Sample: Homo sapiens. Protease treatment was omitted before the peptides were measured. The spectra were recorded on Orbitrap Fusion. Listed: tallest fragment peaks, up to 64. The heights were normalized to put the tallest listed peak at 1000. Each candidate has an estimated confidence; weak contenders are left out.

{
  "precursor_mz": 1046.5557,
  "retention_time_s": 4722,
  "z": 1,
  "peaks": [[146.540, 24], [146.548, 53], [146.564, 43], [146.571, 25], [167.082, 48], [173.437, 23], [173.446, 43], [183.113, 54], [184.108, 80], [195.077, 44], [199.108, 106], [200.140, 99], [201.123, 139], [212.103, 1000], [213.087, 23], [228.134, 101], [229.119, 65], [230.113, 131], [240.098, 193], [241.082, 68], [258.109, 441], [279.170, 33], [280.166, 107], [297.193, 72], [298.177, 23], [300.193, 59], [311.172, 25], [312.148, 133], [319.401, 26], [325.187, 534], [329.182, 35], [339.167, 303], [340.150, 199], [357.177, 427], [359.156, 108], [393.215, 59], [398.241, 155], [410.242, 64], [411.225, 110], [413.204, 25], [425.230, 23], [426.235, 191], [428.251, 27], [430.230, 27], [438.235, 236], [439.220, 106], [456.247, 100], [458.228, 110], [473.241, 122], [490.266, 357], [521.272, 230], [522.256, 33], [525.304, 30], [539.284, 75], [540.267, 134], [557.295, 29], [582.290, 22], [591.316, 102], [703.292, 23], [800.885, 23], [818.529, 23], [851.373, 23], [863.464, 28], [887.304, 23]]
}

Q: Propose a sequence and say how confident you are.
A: QEVVTPNIF (confidence 99%)

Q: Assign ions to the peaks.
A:
ion	m/z
a(2)	230.11
b(2)	258.11
y(2)	279.17
int VTP-H2O	280.17
int VTP	298.18
int VVT	300.19
int PNI	325.19
a(3)	329.18
b(3)	357.18
y(3)	393.22
int TPNI	426.24
a(4)	428.25
b(4)-H2O	438.24
b(4)-NH3	439.22
b(4)	456.25
y(4)-NH3	473.24
y(4)	490.27
b(5)-H2O	539.28
b(5)-NH3	540.27
b(5)	557.30
y(5)	591.32
b(8)-H2O	863.46